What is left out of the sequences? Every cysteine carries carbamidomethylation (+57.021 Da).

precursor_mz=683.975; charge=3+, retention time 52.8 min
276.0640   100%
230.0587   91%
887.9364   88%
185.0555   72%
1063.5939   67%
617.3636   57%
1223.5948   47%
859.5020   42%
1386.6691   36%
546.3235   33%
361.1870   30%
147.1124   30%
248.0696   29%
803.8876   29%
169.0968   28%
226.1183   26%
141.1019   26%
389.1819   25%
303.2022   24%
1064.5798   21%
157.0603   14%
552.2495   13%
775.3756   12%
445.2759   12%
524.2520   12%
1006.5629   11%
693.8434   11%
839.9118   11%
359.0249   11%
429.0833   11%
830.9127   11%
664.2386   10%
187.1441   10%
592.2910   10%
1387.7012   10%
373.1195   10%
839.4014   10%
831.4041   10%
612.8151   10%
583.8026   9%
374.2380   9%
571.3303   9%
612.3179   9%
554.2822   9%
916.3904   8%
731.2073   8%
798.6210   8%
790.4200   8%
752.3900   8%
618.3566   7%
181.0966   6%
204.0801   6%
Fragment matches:
m/z 147.1124: y1
m/z 303.2022: y3
m/z 374.2380: y4
m/z 445.2759: y5
m/z 546.3235: y6
m/z 617.3636: y7
m/z 859.5020: y8
m/z 1006.5629: y9
m/z 1063.5939: y10
m/z 612.3179: y11++
m/z 1386.6691: y12
m/z 693.8434: y12++
m/z 775.3756: y13++
m/z 803.8876: y14++
m/z 839.4014: y15++
m/z 887.9364: y16++
m/z 592.2910: y16+++
m/z 276.0640: b2
m/z 373.1195: b3
m/z 664.2386: b6
m/z 248.0696: a2
m/z 141.1019: int. PA-CO
m/z 169.0968: int. PA
m/z 226.1183: int. PAG
m/z 389.1819: int. PAGY
m/z 612.8151: y11++ M+1
Peptide call: CDPAGYYCGFK[+114.0429]ATAAGVK (99%)
Modified residues: a diglycine remnant of ubiquitin on K11; Calculated mass: 2048.9084 Da; Bonds covered: 15 of 17; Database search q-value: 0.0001; Protein match: Proteasome subunit alpha type-6 (Psma6, Q9QUM9); Residues: 154-171; Organism: Mus musculus

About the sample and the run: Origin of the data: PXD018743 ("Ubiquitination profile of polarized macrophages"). The sample under study is from Mus musculus. Recorded for this sample: material: macrophages; treatment: lipopolysaccharide; extract: K-ε-GG ubiquitin remnant peptide enrichment. Protease: trypsin. MS2 spectra: HCD, acquired on Q Exactive.